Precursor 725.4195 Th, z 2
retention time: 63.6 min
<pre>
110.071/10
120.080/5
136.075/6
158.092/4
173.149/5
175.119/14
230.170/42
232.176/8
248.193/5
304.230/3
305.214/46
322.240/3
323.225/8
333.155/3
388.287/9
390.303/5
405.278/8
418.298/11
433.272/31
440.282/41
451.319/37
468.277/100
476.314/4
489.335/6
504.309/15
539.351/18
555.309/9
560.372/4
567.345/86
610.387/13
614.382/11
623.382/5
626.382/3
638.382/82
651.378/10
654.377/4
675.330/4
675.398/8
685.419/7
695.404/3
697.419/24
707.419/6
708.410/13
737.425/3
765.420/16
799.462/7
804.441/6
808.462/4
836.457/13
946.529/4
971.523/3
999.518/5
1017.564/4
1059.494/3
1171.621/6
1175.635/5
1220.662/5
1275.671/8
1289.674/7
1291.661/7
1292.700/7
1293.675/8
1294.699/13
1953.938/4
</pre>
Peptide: (+304.21)-QAFNAYK(+304.21)
Reliability: firm, 99%
Mods: a TMTpro tag on the N-terminus and a TMTpro tag on K7
Elemental formula: C55[13C]14H106N12[15N]4O17
Error: -2.0 ppm
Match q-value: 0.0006
Observed mass: 1448.824 Da
Stretches of unproven order: none
Peak assignments: 120.08 [immonium F] | 136.08 [immonium Y] | 305.21 [tag ion] | 333.16 [AFN internal] | 405.28 [a1] | 433.27 [b1] | 451.32 [y1] | 476.31 [a2] | 504.31 [b2] | 614.38 [y2] | 623.38 [a3] | 651.38 [b3] | 685.42 [y3] | 737.43 [a4] | 765.42 [b4] | 799.46 [y4] | 808.46 [a5] | 836.46 [b5] | 946.53 [y5] | 971.52 [a6] | 999.52 [b6] | 1017.56 [y6]

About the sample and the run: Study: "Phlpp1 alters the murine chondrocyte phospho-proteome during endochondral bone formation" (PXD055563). The sample was sourced from Mus musculus. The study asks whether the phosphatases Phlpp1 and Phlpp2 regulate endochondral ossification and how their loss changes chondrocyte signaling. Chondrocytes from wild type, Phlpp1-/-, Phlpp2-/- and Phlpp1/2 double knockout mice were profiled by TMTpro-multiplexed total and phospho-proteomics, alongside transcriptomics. Proteins were cut into peptides with trypsin. Which instrument? Orbitrap Fusion Lumos.